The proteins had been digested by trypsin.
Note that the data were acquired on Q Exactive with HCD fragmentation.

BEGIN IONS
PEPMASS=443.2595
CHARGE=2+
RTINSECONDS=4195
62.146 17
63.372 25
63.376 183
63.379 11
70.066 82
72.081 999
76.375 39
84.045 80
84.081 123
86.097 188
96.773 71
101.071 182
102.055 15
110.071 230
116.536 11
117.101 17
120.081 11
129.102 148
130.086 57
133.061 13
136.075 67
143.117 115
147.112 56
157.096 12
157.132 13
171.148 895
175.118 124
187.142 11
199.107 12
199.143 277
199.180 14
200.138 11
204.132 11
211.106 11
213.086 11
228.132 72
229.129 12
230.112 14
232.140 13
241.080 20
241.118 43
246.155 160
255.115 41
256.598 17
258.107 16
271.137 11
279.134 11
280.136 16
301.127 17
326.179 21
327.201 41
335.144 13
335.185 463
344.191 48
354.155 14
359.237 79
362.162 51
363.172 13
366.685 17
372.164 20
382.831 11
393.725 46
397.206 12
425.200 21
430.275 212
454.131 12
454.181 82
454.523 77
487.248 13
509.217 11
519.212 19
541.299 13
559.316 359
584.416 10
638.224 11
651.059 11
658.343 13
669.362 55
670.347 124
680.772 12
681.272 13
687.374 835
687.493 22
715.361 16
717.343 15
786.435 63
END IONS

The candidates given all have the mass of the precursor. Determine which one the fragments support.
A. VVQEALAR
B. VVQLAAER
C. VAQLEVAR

Answer: A
b and y ion matches: 11 for A, 8 for B and 5 for C.

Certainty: very strong, 99%
Identified fragments: 72.081 V immonium, 171.148 a2, 687.374 y6, 335.185 y6-H2O^2, 559.316 y5, 199.143 b2, 430.275 y4, 86.097 L/I immonium, 101.071 Q immonium, 246.155 y2, 670.347 y6-NH3, 175.118 y1, 84.045 E-H2O immonium, 359.237 y3, 228.132 int. VQ, 786.435 y7, 669.362 y6-H2O, 344.191 y6^2, 393.725 y7^2, 327.201 b3, 258.107 int. QE, 102.055 E immonium, 230.112 int. QE-CO, 229.129 y2-NH3, 200.138 int. VQ-CO